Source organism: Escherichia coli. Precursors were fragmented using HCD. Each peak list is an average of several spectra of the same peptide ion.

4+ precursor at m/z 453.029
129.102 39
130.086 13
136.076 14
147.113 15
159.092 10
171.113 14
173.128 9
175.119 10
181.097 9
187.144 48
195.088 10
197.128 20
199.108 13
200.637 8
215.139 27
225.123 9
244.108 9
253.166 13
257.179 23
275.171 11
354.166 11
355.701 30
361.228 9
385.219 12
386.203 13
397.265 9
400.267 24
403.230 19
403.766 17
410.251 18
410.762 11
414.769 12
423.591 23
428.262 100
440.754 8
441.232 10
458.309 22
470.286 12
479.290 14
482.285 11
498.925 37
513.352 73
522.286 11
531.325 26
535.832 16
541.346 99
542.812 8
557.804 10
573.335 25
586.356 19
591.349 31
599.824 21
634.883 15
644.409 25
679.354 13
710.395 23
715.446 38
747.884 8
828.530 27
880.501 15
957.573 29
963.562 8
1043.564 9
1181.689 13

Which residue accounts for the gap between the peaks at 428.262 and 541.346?
It works out to 113.084, which fits leucine or isoleucine (L/I) (residue mass 113.084).

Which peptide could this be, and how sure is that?
1. IRASLPTIELALKQGAK, probability 0.99

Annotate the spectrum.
[(147.11, "y1"), (275.17, "y3"), (403.23, "y4"), (531.33, "y5"), (644.41, "y6"), (715.45, "y7"), (828.53, "y8"), (414.77, "y8^2"), (957.57, "y9"), (479.29, "y9^2"), (535.83, "y10^2"), (586.36, "y11^2"), (634.88, "y12^2"), (423.59, "y12^3"), (428.26, "b4"), (541.35, "b5"), (129.10, "y1-H2O"), (130.09, "y1-NH3"), (385.22, "y4-H2O"), (386.20, "y4-NH3"), (470.29, "y9-H2O^2"), (253.17, "b2-NH3"), (410.25, "b4-H2O"), (963.56, "b9-H2O"), (482.29, "b9-H2O^2"), (400.27, "a4"), (513.35, "a5"), (171.11, "internal PT-CO"), (181.10, "internal PT-H2O"), (187.14, "internal TI-CO"), (197.13, "internal TI-H2O"), (199.11, "internal PT"), (215.14, "internal TI"), (441.23, "internal PTIE")]

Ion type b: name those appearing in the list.
b4 and b5.

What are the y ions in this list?
y1, y3, y4, y5, y6, y7, y8, y9, y10, y11 and y12.

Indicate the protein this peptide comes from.
Phosphoglycerate kinase (pgk, P0A799), residues 37 to 53.

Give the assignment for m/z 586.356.
That peak, m/z 586.356, is y11^2: the last 11 residues (TIELALKQGAK), charge 2+.